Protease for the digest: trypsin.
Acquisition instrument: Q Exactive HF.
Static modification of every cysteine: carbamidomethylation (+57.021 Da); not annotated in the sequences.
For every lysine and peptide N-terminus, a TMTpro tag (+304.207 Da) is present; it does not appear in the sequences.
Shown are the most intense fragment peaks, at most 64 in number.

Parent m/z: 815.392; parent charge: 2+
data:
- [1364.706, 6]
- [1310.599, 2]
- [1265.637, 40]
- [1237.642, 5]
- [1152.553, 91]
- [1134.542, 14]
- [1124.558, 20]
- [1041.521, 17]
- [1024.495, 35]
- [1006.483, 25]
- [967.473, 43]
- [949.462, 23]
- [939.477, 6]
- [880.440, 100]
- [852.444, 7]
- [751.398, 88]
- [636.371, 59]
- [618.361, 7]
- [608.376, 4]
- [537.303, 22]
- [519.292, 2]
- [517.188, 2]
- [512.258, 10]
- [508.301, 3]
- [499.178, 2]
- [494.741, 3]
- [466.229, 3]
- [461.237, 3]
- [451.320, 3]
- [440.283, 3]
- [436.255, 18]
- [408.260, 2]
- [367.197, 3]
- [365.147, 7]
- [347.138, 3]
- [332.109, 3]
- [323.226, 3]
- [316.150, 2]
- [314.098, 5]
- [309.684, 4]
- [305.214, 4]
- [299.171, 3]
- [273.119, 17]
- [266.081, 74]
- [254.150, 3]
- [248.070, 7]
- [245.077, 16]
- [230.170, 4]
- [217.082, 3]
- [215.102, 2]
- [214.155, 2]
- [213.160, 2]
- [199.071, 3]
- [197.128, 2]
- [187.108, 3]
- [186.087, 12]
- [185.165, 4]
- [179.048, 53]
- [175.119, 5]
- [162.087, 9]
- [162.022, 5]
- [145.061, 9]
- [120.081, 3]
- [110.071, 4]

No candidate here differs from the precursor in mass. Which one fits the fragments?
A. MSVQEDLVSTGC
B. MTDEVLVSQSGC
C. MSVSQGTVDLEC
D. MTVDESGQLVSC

The answer is D. b and y ion matches: 2 for A, 4 for B, 2 for C and 13 for D.

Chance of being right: 99%
Fragment ions:
880.44  b5
1152.55  b8
751.40  b4
266.08  y2
636.37  b3
179.05  y1
967.47  b6
1265.64  b9
1024.50  b7
1006.48  b7-H2O
949.46  b6-H2O
537.30  b2
1124.56  a8
436.26  b1
273.12  int(SGQ)
245.08  int(DE)
1134.54  b8-H2O
186.09  int(GQ)
145.06  int(SG)
248.07  y2-H2O
618.36  b3-H2O
852.44  a5
365.15  y3
1364.71  b10
939.48  a6
314.10  int(DES-H2O)
1237.64  a9
608.38  a3
185.17  int(LV-CO)
305.21  tag ion
187.11  int(VS)
299.17  int(GQL)
332.11  int(DES)
217.08  int(ES)
347.14  y3-H2O
199.07  int(ES-H2O)
213.16  int(LV)
519.29  b2-H2O
215.10  int(VD)
316.15  int(TVD)
408.26  a1